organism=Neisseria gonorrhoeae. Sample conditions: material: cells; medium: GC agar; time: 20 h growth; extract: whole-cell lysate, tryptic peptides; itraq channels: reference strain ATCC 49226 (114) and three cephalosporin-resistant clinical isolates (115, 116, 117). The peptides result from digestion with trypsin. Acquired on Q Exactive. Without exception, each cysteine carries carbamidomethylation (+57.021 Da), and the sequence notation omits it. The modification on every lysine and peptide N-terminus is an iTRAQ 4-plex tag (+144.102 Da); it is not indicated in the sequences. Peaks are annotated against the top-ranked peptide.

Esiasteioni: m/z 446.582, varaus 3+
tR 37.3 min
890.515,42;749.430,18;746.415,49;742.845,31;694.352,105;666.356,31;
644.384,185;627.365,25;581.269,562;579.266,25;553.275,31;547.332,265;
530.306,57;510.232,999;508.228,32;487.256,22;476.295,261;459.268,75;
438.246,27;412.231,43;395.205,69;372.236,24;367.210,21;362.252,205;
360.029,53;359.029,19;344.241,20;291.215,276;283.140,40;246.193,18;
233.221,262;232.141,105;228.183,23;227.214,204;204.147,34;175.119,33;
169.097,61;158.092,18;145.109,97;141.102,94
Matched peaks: 291.22 y1 +K | 362.25 y2 +A | 476.30 y3 +N | 547.33 y4 +A | 644.38 y5 +P | 232.14 b1 +S | 395.21 b2 +Y | 510.23 b3 +D | 581.27 b4 +A | 694.35 b5 +L | 344.24 y2-H2O | 459.27 y3-NH3 | 530.31 y4-NH3 | 627.37 y5-NH3 | 204.15 a1 | 367.21 a2 | 553.28 a4 | 666.36 a5 | 141.10 internal PA-CO | 169.10 internal PA | 283.14 internal PAN | 145.11 tag ion
Best hit: SYDALPANAK
Conf.: high, 99%
Mods: only the fixed ones | Monoisotopic mass: 1336.7231 Da | Bonds covered: 9 of 9 | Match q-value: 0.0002 | Organism: Neisseria gonorrhoeae | Residues the ladder does not order: none